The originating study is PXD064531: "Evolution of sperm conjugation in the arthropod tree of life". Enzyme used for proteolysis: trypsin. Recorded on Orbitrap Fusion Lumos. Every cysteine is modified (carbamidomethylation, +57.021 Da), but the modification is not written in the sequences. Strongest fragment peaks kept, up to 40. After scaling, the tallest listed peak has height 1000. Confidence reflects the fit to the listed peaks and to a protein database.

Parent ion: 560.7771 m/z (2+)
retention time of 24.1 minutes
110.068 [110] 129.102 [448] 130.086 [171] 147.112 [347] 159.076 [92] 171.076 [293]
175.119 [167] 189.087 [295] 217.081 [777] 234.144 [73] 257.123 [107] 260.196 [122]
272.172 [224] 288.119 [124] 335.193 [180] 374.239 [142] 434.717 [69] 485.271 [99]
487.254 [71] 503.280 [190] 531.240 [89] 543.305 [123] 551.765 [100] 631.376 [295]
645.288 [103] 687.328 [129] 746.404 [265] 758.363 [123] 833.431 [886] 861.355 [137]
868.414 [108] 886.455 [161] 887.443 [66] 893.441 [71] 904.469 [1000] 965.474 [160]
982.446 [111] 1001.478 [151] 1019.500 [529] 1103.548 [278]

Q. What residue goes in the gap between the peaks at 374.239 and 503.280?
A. Gap of 129.041 observed, consistent with residue mass 129.043 for glutamate (E).

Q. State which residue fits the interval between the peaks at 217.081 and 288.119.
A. The distance between the peaks is 71.038, which fits the residue mass of alanine (A), 71.037.

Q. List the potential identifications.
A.
  TDASDKENLK (99%)

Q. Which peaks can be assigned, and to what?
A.
y1-H2O 129.10
y1-NH3 130.09
y1 147.11
internal AS 159.08
a2 189.09
b2 217.08
y2 260.20
b3 288.12
y3 374.24
y4-H2O 485.27
y4 503.28
p-H2O^2+ 551.77
y5 631.38
y6 746.40
y7 833.43
b8 861.36
y8-H2O 886.46
y8-NH3 887.44
y8 904.47
y9-H2O 1001.48
y9 1019.50

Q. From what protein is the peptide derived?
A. Secreted protein (g.24092, A0A1B6EUD8, Cuerna arida), residues 23 to 32 (shared; other genes: 4).